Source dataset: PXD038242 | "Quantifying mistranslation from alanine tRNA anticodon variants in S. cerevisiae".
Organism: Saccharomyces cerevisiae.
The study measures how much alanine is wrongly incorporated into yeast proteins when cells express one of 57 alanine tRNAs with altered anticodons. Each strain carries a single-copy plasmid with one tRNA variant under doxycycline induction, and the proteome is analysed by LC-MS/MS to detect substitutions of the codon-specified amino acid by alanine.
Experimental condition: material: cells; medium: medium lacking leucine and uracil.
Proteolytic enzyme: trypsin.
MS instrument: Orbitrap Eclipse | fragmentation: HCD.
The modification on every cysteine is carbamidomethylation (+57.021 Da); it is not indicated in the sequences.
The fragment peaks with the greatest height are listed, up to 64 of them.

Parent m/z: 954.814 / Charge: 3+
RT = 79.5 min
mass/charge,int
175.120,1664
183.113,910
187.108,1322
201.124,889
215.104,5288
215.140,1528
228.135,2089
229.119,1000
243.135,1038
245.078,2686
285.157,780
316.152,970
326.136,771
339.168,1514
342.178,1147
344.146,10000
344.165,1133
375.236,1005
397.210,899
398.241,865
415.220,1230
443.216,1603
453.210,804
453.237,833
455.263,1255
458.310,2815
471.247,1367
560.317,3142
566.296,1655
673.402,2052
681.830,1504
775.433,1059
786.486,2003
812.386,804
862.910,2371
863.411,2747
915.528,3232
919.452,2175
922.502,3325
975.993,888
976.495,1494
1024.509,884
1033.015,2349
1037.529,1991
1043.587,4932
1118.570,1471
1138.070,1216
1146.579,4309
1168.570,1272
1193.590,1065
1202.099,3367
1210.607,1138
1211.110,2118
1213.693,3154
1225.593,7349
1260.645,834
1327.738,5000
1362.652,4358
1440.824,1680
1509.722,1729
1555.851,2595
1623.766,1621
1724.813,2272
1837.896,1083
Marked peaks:
175.120  y1 +R
458.310  y3 +K(+42.01)L
775.433  y6 +TTD
922.502  y7 +F
1037.529  y8 +D
1168.570  y9 +M
1225.593  y10 +G
1362.652  y11 +H
681.830  y11 2+
1509.722  y12 +F
1623.766  y13 +N
812.386  y13 2+
1724.813  y14 +T
862.910  y14 2+
1837.896  y15 +L
919.452  y15 2+
975.993  y16 2+ +L
1033.015  y17 2+ +N
1146.579  y19 2+ +GK(+42.01)
1210.607  y20 2+ +Q
215.104  b2 +VD
344.146  b3 +E
443.216  b4 +V
453.237  y7-NH3 2+
1024.509  y17-NH3 2+
1138.070  y19-NH3 2+
1202.099  y20-NH3 2+
326.136  b3-H2O
187.108  a2
316.152  a3
415.220  a4
201.124  int(EV-CO)
215.140  int(LT)
228.135  int(VQ)
229.119  int(EV)
245.078  int(DE)
285.157  int(K(+42.01)N)
342.178  int(GK(+42.01)N)
398.241  int(K(+42.01)NL)
455.263  int(VQGK(+42.01))
863.411  y14 2+ isotope
976.495  y16 2+ isotope
1211.110  y20 2+ isotope
Candidate sequences: {"VDEVQGK(+42.01)NLLTNFHGMDFTTDK(+42.01)LR": "90%"}
Calculated mass: 2861.4018 Da
Cleavages seen: 18 of 23
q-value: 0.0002
Observed mass: 2861.420 Da
Order not shown by the fragments: V1-D2, G6-K7, T19-D21, K22-L23